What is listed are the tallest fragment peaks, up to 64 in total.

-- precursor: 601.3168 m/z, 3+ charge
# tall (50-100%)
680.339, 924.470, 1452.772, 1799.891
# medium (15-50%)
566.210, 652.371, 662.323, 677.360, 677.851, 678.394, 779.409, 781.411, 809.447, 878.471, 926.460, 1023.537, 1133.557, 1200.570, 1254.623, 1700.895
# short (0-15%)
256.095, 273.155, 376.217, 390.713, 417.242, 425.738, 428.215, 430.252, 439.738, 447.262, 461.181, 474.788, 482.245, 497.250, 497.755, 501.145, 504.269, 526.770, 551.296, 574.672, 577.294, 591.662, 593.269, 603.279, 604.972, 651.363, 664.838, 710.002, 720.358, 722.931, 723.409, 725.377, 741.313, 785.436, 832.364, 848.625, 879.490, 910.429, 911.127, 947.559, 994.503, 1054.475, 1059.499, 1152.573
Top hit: EVHK[Carboxymethyl]QVVDSAYEVIK
Match confidence: very weak
Runners-up: nothing close
Annotation:
mz,ion
924.470,y8
680.339,b5
779.409,b6
1023.537,y9
1133.557,b10-H2O
878.471,b7
809.447,y7
662.323,b5-H2O
651.363,y5
551.296,int. VHK[Carboxymethyl]Q
439.738,b7++
497.250,b8++

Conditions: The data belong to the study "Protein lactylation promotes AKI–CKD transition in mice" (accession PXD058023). The sample is from Mus musculus. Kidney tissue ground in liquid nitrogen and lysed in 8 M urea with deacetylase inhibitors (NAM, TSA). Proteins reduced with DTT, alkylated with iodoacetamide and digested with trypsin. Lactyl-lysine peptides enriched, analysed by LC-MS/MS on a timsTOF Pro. The sample: material: kidney. Digestion protease: trypsin. What were the spectra measured on? timsTOF Pro. Fragment peaks have been charge-reduced to 1+ wherever their charge could be determined.